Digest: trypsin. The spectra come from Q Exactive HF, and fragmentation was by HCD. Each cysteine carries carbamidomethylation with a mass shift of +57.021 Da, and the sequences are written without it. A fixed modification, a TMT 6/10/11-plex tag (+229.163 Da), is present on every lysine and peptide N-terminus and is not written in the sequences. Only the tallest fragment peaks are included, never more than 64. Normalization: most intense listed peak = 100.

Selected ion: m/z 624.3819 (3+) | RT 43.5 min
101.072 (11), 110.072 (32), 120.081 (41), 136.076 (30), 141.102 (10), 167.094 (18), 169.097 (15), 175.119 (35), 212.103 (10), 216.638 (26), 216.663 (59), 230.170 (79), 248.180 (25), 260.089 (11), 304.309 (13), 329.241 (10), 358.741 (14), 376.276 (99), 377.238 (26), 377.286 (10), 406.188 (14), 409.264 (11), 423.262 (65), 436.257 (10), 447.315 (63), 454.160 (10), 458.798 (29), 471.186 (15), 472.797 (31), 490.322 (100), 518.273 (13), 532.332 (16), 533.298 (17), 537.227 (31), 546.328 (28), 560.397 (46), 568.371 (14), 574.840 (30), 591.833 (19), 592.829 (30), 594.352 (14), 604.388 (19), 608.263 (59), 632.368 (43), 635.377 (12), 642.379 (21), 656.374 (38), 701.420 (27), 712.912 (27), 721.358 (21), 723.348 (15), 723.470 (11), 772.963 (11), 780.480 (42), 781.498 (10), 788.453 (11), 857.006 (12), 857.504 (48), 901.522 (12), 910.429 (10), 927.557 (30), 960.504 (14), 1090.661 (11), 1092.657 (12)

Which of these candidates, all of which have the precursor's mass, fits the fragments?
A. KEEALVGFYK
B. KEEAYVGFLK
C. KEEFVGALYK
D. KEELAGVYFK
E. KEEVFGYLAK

E; KEEVFGYLAK.

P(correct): 0.99
Peak assignments:
mz,ion
376.276,y1
230.170,whole tag
423.262,b3^2
447.315,y2
560.397,y3
780.480,y5
120.081,imm. F
656.374,b7^2
472.797,b4^2
927.557,y6
574.840,b6^2
136.076,imm. Y
546.328,b5^2
712.912,b8^2
358.741,b2^2
723.470,y4
Probably mixed in: FLPNSGDSTLAMCAR/3 at m/z 623.65, with y1 175.119, y3 406.188, b2 490.322, y4 537.227, y5 608.263, b4 701.420, b5 788.453, b7 960.504